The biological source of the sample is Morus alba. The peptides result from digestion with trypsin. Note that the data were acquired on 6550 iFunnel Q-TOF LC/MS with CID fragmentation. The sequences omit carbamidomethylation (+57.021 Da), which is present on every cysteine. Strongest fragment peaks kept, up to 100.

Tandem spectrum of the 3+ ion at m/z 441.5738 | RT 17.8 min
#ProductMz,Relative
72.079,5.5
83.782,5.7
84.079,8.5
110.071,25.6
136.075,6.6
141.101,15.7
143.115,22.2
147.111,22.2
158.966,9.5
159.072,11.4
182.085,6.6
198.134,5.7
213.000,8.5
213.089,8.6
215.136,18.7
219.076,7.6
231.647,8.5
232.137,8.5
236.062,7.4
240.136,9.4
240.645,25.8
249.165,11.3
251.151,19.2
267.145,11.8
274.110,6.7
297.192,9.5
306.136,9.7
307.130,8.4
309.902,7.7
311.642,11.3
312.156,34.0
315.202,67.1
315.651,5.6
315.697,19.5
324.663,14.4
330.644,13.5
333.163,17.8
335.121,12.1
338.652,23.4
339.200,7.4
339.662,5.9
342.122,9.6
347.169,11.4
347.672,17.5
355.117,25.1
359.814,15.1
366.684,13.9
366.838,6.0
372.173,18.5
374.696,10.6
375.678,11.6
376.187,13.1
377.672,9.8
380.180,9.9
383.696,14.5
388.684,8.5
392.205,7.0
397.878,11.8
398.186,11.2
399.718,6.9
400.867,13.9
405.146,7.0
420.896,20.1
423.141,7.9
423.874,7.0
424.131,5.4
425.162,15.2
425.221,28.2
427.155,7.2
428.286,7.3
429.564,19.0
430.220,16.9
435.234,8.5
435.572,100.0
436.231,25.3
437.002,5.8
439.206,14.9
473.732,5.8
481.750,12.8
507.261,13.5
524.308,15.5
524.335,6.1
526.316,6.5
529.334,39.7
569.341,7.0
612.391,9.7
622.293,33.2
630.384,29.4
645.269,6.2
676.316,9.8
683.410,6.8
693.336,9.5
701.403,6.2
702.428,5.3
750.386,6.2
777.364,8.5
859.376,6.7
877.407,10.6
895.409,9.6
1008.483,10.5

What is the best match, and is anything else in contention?
1) IHQQDATTIPAK (99%)

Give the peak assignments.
[(147.11, "y1"), (315.20, "y3"), (428.29, "y4"), (529.33, "y5"), (630.38, "y6"), (315.70, "y6²⁺"), (251.15, "b2"), (507.26, "b4"), (622.29, "b5"), (693.34, "b6"), (347.17, "b6²⁺"), (297.19, "y3-H2O"), (683.41, "y7-H2O"), (399.72, "y8-H2O²⁺"), (676.32, "b6-NH3"), (338.65, "b6-NH3²⁺"), (777.36, "b7-NH3"), (388.68, "b7-H2O²⁺"), (877.41, "b8-H2O"), (439.21, "b8-H2O²⁺"), (435.57, "prec-H2O³⁺"), (110.07, "imm H")]

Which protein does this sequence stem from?
Aspartic proteinase nepenthesin-2 (L484_007149, W9S7C8, Morus notabilis), residues 124 to 135.